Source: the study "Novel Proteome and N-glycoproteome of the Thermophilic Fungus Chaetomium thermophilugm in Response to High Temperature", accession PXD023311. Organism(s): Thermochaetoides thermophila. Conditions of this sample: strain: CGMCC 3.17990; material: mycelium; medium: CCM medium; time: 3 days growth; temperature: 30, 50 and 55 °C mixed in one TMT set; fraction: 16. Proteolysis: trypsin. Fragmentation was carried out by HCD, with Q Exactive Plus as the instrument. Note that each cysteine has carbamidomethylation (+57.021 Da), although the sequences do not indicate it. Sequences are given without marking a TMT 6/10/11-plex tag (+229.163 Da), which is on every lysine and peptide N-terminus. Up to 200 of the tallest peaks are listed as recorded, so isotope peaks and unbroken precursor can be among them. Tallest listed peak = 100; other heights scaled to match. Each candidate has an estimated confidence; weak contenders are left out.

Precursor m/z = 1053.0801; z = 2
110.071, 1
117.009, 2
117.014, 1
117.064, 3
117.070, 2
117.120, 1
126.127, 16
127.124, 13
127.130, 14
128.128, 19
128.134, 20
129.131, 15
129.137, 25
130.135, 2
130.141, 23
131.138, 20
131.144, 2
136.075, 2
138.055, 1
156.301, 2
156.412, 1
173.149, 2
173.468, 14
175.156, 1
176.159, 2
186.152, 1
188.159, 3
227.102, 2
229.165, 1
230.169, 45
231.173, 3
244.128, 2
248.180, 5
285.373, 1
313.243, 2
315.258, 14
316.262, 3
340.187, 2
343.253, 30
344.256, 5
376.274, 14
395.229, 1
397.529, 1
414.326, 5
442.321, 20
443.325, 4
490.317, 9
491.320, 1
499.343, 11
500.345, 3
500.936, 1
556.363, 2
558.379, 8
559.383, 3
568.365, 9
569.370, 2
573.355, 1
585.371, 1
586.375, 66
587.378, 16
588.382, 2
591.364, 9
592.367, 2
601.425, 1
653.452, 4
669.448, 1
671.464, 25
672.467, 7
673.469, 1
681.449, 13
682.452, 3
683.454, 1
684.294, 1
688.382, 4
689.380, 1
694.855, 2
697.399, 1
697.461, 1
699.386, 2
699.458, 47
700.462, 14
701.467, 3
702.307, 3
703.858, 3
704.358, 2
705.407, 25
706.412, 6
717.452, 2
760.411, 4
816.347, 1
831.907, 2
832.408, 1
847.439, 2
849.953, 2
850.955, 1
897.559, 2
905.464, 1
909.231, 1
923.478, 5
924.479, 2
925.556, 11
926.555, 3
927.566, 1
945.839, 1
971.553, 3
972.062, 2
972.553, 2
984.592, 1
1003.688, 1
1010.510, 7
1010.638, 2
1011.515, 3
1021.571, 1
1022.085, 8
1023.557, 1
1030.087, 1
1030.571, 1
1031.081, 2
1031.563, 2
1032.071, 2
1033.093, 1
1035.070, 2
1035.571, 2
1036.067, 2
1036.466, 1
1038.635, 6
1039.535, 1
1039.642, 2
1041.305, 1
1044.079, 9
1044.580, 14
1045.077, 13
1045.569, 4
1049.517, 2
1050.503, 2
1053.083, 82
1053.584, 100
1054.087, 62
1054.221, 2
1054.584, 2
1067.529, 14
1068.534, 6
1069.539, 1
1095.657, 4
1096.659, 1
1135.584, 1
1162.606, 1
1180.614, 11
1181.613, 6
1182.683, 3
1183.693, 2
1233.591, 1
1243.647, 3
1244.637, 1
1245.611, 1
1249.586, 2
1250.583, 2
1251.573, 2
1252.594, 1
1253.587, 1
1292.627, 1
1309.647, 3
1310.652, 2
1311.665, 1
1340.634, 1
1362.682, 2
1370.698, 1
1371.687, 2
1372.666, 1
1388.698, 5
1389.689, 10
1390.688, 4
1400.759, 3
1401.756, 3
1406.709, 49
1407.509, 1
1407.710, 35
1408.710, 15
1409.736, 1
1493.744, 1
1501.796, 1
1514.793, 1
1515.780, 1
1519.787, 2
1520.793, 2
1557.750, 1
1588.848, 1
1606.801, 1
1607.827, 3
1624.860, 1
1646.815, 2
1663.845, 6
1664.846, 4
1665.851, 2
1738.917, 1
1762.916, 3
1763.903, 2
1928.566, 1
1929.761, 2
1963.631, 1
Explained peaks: y1 376.27; y2 490.32; y3 591.36; y4 705.41; y5 923.48; y6 1010.51; y7 1067.53; y8 1180.61; y9 1309.65; y10 1406.71; y10++ 703.86; y11 1519.79; y13 1663.85; y14 1762.92; b1 343.25; b2 442.32; b3 499.34; b4 586.38; b5 699.46; b7 925.56; b8 1038.64; b9 1095.66; b10 1182.68; b11 1400.76; b12 1514.79; y3-H2O 573.36; y4-NH3 688.38; y5-H2O 905.46; y7-H2O 1049.52; y7-NH3 1050.50; y8-H2O 1162.61; y9-NH3 1292.63; y10-H2O 1388.70; y10-NH3 1389.69; y10-H2O++ 694.86; y13-NH3 1646.82; b4-H2O 568.37; b5-H2O 681.45; a1 315.26; a2 414.33; a4 558.38; a5 671.46; a7 897.56; a8 1010.64; precursor-H2O++ 1044.08; precursor++ 1053.08; int. PE 227.10; int. VGS 244.13; int. IPE 340.19; int. PELGSW[+31.9898] 702.31; whole tag 230.17; tag reporter 126.13; tag reporter 127.12; tag reporter 127.13; tag reporter 128.13; tag reporter 128.13; tag reporter 129.13; tag reporter 129.14; tag reporter 130.14; tag reporter 130.14; tag reporter 131.14; tag reporter 131.14; whole tag M+1 231.17; a1 M+1 316.26; b1 M+1 344.26; b2 M+1 443.33; y2 M+1 491.32; b3 M+1 500.35; a4 M+1 559.38; b4-H2O M+1 569.37; b4 M+1 587.38; b4 M+2 588.38; y3 M+1 592.37; a5 M+1 672.47; a5 M+2 673.47; b5-H2O M+1 682.45; b5-H2O M+2 683.45; y4-NH3 M+1 689.38; b5 M+1 700.46; b5 M+2 701.47; y10++ M+1 704.36; y4 M+1 706.41; y5 M+1 924.48; b7 M+1 926.56; b7 M+2 927.57; y6 M+1 1011.52; b8 M+1 1039.64; precursor-H2O++ M+1 1044.58; precursor-H2O++ M+2 1045.08; precursor-H2O++ M+3 1045.57; precursor++ M+1 1053.58; precursor++ M+2 1054.09; precursor++ M+3 1054.58; y7 M+1 1068.53; y7 M+2 1069.54; b9 M+1 1096.66; y8 M+1 1181.61; b10 M+1 1183.69; y9 M+1 1310.65; y9 M+2 1311.67; y10-NH3 M+1 1390.69; b11 M+1 1401.76; y10 M+1 1407.71; y10 M+2 1408.71; y11 M+1 1520.79; y13 M+1 1664.85; y13 M+2 1665.85
Hits:
#1 LVGSIPELGSW[+31.9898]NTNK	0.90
Chemical formula: C88[13C]8H155N21[15N]2O29
Calculated mass: 2104.1570 Da
Precursor error: -5.4 ppm
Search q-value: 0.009
Protein: Glucoamylase (CTHT_0002240, G0RZA2)
Measured neutral mass: 2104.146 Da
Order taken from the database: none